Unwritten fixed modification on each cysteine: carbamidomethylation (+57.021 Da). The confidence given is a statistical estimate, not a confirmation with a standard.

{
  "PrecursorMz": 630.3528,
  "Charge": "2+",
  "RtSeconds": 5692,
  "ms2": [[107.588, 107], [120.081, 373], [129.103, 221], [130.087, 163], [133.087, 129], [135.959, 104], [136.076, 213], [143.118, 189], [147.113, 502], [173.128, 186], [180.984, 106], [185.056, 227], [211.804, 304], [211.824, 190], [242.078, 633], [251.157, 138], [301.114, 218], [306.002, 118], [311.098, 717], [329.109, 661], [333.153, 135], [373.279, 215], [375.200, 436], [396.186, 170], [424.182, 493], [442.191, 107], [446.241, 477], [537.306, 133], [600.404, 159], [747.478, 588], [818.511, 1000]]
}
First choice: SN[Ammonia-loss]GSIAFNIILK
Estimated confidence: 75%
Fragment annotation:
120.081 → imm. F
129.103 → y1-H2O+
130.087 → y1-NH3+
147.113 → y1+
185.056 → b2+
242.078 → b3+
301.114 → a4+
311.098 → b4-H2O+
329.109 → b4+
333.153 → internal-AFN
373.279 → y3+
375.200 → internal-FNI
424.182 → b5-H2O+
442.191 → b5+
446.241 → internal-IAFN
600.404 → y5+
747.478 → y6+
818.511 → y7+

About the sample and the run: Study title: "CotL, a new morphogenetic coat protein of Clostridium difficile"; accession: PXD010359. Source organism: Clostridioides difficile 630. Sample conditions: strain: 630; material: spores; extract: total spore proteins, urea 8 M. The enzyme used for digestion was trypsin. Instrument: Q Exactive HF; fragmentation: HCD.